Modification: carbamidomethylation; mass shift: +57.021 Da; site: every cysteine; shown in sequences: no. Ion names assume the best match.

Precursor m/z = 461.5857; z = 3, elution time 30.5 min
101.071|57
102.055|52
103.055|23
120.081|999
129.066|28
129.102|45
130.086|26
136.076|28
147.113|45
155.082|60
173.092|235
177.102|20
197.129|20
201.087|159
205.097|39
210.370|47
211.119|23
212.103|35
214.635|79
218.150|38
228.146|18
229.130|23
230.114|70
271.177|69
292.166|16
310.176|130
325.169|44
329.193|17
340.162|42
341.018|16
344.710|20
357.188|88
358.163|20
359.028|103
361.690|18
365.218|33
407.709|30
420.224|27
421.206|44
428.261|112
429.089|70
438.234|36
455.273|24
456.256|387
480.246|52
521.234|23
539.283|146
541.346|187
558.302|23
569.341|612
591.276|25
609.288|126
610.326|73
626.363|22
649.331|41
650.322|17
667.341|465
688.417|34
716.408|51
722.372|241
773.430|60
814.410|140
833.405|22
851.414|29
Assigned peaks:
* 147.113 = y1
* 310.176 = y2
* 438.234 = y3
* 539.283 = y4
* 610.326 = y5
* 667.341 = y6
* 814.410 = y7
* 407.709 = y7^2
* 228.146 = b2
* 357.188 = b3
* 456.256 = b4
* 569.341 = b5
* 716.408 = b6
* 773.430 = b7
* 129.102 = y1-H2O
* 130.086 = y1-NH3
* 292.166 = y2-H2O
* 420.224 = y3-H2O
* 421.206 = y3-NH3
* 649.331 = y6-H2O
* 325.169 = y6-H2O^2
* 211.119 = b2-NH3
* 340.162 = b3-NH3
* 329.193 = a3
* 428.261 = a4
* 541.346 = a5
* 688.417 = a6
* 129.066 = int(GA)
* 155.082 = int(AT-H2O)
* 173.092 = int(AT)
* 177.102 = int(FG-CO)
* 205.097 = int(FG)
* 212.103 = int(TQ-H2O)
* 230.114 = int(TQ)
* 101.071 = imm. Q
* 102.055 = imm. E
* 120.081 = imm. F
* 136.076 = imm. Y
Call: AREVLFGATQYK (prob. 99%)
Chemical formula: C63H99N17O18 | Calculated mass: 1381.7354 Da | Precursor mass error: -0.1 ppm | Intensity explained: 77% | Protein match: Glutathione S-transferase (H16_A1090, Q0KCP0) | Position in protein: 217-228 | Protein's organism: Cupriavidus necator | Residues the ladder does not order: A1-R2

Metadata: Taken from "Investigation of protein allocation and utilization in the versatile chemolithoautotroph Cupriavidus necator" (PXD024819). The analysed material came from Cupriavidus necator H16. Recorded for this sample: strain: H16 (DSM 428); genome: GCA_000009285.2; material: whole cells; setting: chemostat steady state; medium: minimal medium, ammonium limitation (fructose carbon source); dilution rate: 0.20 per hour. The peptides result from digestion with trypsin. The fragmentation method was HCD, and the measurements were made on Q Exactive HF.